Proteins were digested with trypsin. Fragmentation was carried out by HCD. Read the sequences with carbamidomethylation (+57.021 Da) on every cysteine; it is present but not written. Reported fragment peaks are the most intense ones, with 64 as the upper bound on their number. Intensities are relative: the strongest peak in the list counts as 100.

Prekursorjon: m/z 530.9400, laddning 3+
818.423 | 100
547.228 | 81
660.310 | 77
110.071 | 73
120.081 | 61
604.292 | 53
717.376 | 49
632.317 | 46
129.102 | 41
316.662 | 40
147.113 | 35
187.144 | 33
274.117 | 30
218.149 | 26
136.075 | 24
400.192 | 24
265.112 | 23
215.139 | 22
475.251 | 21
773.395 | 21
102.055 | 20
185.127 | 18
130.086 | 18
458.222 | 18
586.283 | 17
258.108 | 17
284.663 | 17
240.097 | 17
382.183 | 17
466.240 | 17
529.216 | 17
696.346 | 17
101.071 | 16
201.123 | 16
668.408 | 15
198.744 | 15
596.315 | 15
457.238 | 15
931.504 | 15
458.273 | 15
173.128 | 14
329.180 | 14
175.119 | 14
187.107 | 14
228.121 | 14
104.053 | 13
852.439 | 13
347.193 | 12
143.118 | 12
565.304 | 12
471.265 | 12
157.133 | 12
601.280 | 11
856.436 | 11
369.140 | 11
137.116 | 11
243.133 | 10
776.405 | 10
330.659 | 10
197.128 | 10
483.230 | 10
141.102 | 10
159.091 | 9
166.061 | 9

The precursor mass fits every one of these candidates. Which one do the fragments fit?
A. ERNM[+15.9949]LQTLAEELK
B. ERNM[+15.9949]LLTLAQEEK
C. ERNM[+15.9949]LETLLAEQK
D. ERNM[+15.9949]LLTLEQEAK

Option D.

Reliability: 99%
Assigned peaks:
y7 818.423
b4 547.228
b5 660.310
y5 604.292
y6 717.376
a5 632.317
y1-H2O 129.102
y1 147.113
LT-CO internal 187.144
b4++ 274.117
y2 218.149
b3 400.192
b4-H2O++ 265.112
LT internal 215.139
y4 475.251
b6 773.395
a1 102.055
y1-NH3 130.086
y4-NH3 458.222
y5-H2O 586.283
EQ internal 258.108
EQ-H2O internal 240.097
b3-H2O 382.183
b4-H2O 529.216
imm Q 101.071
y2-NH3 201.123
y10++ 596.315
y4-H2O 457.238
y8 931.504
y3-H2O 329.180
imm M 104.053
y3 347.193
b7-H2O 856.436
LE internal 243.133
b5++ 330.659
LT-H2O internal 197.128
b4-CH4SO 483.230